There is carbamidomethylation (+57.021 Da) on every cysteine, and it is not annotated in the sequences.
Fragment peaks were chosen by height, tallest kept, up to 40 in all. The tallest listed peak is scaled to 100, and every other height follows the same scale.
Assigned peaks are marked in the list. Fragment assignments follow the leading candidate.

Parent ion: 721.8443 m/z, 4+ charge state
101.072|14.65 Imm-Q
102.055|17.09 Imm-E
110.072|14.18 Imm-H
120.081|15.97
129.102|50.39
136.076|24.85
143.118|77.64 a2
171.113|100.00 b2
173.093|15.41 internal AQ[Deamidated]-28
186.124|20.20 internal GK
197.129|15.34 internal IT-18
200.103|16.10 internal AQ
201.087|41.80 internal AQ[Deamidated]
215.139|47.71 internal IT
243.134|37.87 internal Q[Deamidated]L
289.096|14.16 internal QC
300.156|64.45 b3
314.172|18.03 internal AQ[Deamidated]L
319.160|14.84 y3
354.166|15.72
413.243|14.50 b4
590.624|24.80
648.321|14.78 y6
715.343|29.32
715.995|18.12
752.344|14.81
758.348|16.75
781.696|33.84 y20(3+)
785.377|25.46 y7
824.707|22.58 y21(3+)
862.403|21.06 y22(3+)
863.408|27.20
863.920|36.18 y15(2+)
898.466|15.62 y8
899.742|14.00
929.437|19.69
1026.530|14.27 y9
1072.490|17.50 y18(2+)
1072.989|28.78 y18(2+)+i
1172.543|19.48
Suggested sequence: VAQ[Deamidated]LEAQCQEPCKDTVQIHDITGKD, probability 0.90
Modified residues: deamidation on Q3 | Calculated mass: 2883.3379 Da | Precursor mass error: +3.5 ppm | Bond coverage: 11 of 24 | Protein: Fibrinogen gamma chain (FGG, P02679) | Residues: 154-178 | Species: Homo sapiens | Order not shown by the fragments: V1-A2, A6-Q7, C8-E10, P11-V16, D20-T22, G23-D25

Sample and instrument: Species of origin: Homo sapiens. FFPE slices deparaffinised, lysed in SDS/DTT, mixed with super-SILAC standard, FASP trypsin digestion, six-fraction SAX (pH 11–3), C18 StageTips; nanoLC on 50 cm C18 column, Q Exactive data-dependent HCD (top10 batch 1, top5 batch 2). Experimental condition: material: formalin-fixed paraffin-embedded tumor tissue; clinical group: diffuse large B-cell lymphoma; mixed: patient tumor and super-SILAC cell line standard; extract: tryptic peptides, strong anion exchange fractionation. Acquired with HCD fragmentation.